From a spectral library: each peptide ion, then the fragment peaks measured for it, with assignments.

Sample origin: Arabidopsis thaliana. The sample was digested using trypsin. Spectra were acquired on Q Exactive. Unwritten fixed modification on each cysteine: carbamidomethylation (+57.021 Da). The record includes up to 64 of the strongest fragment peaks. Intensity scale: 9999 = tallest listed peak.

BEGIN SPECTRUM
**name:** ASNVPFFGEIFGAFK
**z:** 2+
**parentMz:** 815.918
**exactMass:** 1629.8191
# Mass,intensity,Ion
120.0812,9999,imm. F
1050.5181,6694,
273.1189,5598,b3
136.0759,4873,
129.1026,4606,y1-H2O
1259.6506,4377,y11
578.2638,3610,internal PFFGE
245.1275,3174,a3
175.1195,2859,
217.1335,2546,
569.3094,2545,y5
159.0920,2296,
1015.5273,1978,y9
255.1083,1895,b3-H2O
147.1129,1885,y1
344.1955,1821,a4
191.1175,1812,internal AF-CO
199.1797,1801,
868.4500,1786,y8
219.1139,1780,internal AF
186.1242,1612,
927.5344,1571,
183.1491,1530,
211.1439,1510,
130.0864,1489,y1-NH3
159.0767,1403,b2
327.1678,1400,
294.1810,1328,y2
242.1502,1326,
187.0711,1319,internal GE
201.1231,1211,
422.2433,1098,y4
1162.5901,1007,y10
298.1408,994,
334.1385,758,internal FGE
691.3398,737,
1279.6805,713,
228.0986,702,
197.1287,695,internal VP
130.0652,668,
852.4263,663,
550.2736,638,
227.1762,633,
215.1382,632,
171.1123,617,
202.0832,610,internal SN
392.1988,608,internal PFF
141.0665,600,b2-H2O
143.1185,579,
1040.6212,317,
200.1042,298,
372.1869,294,b4
169.1346,289,internal VP-CO
129.0660,279,internal GA
210.0874,275,
END SPECTRUM
Confidence in the match: 0.99